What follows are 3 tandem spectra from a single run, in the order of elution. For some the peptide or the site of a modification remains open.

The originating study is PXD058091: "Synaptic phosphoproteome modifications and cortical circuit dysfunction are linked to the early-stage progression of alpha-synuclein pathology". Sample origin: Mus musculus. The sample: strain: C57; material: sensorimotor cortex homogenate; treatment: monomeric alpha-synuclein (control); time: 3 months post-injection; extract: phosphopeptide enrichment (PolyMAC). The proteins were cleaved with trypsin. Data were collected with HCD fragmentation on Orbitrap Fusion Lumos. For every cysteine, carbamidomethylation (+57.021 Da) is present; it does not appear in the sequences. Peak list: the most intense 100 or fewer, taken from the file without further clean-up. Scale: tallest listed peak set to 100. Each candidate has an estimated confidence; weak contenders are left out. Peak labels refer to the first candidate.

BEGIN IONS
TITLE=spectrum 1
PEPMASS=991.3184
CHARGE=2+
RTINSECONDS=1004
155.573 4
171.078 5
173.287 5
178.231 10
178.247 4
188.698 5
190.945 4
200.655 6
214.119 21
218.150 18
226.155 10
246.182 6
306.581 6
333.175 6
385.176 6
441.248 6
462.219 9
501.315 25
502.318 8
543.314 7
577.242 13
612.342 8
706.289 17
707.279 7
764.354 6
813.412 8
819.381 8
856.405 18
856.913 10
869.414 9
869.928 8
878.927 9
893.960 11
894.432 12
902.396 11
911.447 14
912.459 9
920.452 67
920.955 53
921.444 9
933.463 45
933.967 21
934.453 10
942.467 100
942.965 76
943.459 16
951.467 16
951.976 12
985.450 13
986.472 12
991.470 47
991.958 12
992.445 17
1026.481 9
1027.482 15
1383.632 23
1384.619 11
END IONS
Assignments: 218.150 -> y2 +AK, 333.175 -> y3 +D, 462.219 -> y4 +E, 577.242 -> y5 +D, 706.289 -> y6 +E, 819.381 -> y7 +I, 902.396 -> y8-H3PO4
Likeliest peptide: ES[Phospho]SDS[Phospho]TNTT[Phospho]IEDEDAK 0.10; alternatively ESS[Phospho]DS[Phospho]TNTT[Phospho]IEDEDAK 0.10; alternatively ES[Phospho]S[Phospho]DSTNTT[Phospho]IEDEDAK 0.05; alternatively ESS[Phospho]DST[Phospho]NTT[Phospho]IEDEDAK 0.05
The site of the modification is ambiguous.

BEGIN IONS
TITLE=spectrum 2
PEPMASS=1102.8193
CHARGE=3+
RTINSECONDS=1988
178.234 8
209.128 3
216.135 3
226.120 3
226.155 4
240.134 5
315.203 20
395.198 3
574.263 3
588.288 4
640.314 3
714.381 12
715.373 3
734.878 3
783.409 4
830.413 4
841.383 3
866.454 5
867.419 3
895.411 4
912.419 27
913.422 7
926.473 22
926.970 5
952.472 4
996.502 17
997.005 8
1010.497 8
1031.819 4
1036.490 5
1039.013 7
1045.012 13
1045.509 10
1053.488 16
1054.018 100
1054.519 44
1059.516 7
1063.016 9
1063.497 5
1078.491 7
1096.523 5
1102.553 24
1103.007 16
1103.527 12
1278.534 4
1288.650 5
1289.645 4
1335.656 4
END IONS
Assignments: 315.203 -> y3 +PAK, 714.381 -> y7, 226.155 -> b2 +KP, 640.314 -> b6, 841.383 -> b9 +GSG, 912.419 -> b10 +A, 783.409 -> y8-H3PO4, 1063.497 -> y10-H2O, 209.128 -> b2-NH3, 1078.491 -> b12-H2O, 226.120 -> int. GAP, 913.422 -> b10 13C
Likeliest peptide: KPGNNEGSGAPSPLSKS[Phospho]S[Phospho]PATTVTS[Phospho]PNSTPAK 0.30; alternatively KPGNNEGSGAPSPLS[Phospho]KSS[Phospho]PATTVTS[Phospho]PNSTPAK 0.25; alternatively KPGNNEGSGAPSPLS[Phospho]KS[Phospho]SPATTVTS[Phospho]PNSTPAK 0.10; alternatively KPGNNEGSGAPS[Phospho]PLSKS[Phospho]S[Phospho]PATTVTSPNSTPAK 0.05
The site of the modification is ambiguous.

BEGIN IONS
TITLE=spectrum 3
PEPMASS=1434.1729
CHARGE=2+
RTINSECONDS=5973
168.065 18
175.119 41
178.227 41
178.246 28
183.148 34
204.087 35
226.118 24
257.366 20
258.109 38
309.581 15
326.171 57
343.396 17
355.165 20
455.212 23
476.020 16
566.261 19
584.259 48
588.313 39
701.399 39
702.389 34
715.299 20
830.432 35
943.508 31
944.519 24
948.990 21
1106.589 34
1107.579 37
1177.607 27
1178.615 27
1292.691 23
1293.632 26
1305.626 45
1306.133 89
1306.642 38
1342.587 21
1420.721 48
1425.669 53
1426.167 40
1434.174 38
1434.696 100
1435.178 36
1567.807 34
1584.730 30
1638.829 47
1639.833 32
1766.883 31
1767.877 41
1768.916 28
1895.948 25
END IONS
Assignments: 175.119 -> y1 +R, 588.313 -> y6, 701.399 -> y7 +L, 830.432 -> y8 +E, 943.508 -> y9 +L, 1106.589 -> y10 +Y, 1177.607 -> y11 +A, 1420.721 -> y13 +QN[Deamidated], 1567.807 -> y14 +F, 1638.829 -> y15 +A, 1767.877 -> y16 +E, 1895.948 -> y17 +K, 1305.626 -> y23^2+, 258.109 -> b2 +EQ, 355.165 -> b3 +P, 1425.669 -> precursor-NH3^2+, 1434.174 -> precursor^2+, 226.118 -> int. QP, 326.171 -> int. PLD, 455.212 -> int. PLDE, 584.259 -> int. PLDEE, 715.299 -> int. PLDEEM, 944.519 -> y9 13C, 1178.615 -> y11 13C, 1306.133 -> y23^2+ 13C, 1306.642 -> y23^2+ 13C2, 1426.167 -> precursor-NH3^2+ 13C, 1639.833 -> y15 13C
Likeliest peptide: EQPLDEEMKEAFQN[Deamidated]AYLELGGLGER 0.75; alternatively EQPLDEEMKEAFQ[Deamidated]NAYLELGGLGER 0.25
The site of the modification is ambiguous.